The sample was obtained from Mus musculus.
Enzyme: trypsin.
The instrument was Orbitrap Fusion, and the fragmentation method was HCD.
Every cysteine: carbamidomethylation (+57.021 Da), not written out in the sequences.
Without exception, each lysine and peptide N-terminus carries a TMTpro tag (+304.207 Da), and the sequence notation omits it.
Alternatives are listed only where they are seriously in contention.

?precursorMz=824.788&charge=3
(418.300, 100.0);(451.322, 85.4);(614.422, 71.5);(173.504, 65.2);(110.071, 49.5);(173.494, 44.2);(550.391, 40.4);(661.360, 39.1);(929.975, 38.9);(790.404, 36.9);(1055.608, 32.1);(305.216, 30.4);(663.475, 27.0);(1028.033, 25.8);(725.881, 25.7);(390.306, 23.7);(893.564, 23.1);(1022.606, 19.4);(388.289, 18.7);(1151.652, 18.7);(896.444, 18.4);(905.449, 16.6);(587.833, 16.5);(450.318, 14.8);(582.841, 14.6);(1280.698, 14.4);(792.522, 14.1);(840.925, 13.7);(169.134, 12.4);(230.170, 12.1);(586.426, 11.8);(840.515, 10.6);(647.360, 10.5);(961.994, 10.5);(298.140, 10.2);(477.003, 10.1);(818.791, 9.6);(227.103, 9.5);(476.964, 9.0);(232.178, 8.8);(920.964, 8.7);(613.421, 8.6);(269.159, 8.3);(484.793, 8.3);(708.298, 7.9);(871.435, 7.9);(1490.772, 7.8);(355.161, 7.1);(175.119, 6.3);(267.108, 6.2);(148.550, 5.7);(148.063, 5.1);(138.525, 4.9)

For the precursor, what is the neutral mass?
With 1.00728 as the proton mass, (m/z − 1.00728) × 3 = 2471.342 Da.

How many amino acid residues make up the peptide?
The peptide is 17 residues long.

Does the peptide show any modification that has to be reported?
No modifications to list.

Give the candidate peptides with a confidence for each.
LPVPEAGSHEEETELVK
Conf.: 99%

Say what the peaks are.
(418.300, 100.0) [b1];(451.322, 85.4) [y1];(614.422, 71.5) [b3];(173.504, 65.2) [?];(110.071, 49.5) [Imm-H];(173.494, 44.2) [?];(550.391, 40.4) [y2];(661.360, 39.1) [b10(2+)];(929.975, 38.9) [y14(2+)];(790.404, 36.9) [b12(2+)];(1055.608, 32.1) [b8];(305.216, 30.4) [intact tag];(663.475, 27.0) [y3];(1028.033, 25.8) [y16(2+)];(725.881, 25.7) [b11(2+)];(390.306, 23.7) [a1];(893.564, 23.1) [y5];(1022.606, 19.4) [y6];(388.289, 18.7) [?];(1151.652, 18.7) [y7];(896.444, 18.4) [b14-H2O(2+)];(905.449, 16.6) [b14(2+)];(587.833, 16.5) [b9-H2O(2+)];(450.318, 14.8) [?];(582.841, 14.6) [?];(1280.698, 14.4) [y8];(792.522, 14.1) [y4];(840.925, 13.7) [b13(2+)];(169.134, 12.4) [?];(230.170, 12.1) [?];(586.426, 11.8) [a3];(840.515, 10.6) [b5];(647.360, 10.5) [?];(961.994, 10.5) [b15(2+)];(298.140, 10.2) [internal PEA];(477.003, 10.1) [?];(818.791, 9.6) [precursor-H2O(3+)];(227.103, 9.5) [internal PE];(476.964, 9.0) [?];(232.178, 8.8) [?];(920.964, 8.7) [y14-H2O(2+)];(613.421, 8.6) [?];(269.159, 8.3) [?];(484.793, 8.3) [?];(708.298, 7.9) [?];(871.435, 7.9) [?];(1490.772, 7.8) [?];(355.161, 7.1) [internal PEAG];(175.119, 6.3) [?];(267.108, 6.2) [internal HE];(148.550, 5.7) [?];(148.063, 5.1) [?];(138.525, 4.9) [?]

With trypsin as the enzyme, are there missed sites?
There are none.

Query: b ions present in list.
b1, b3, b5, b8, b10, b11, b12, b13, b14 and b15.

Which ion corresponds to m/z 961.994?
m/z 961.994 = b15(2+); the first 15 residues (LPVPEAGSHEEETEL), charge 2+.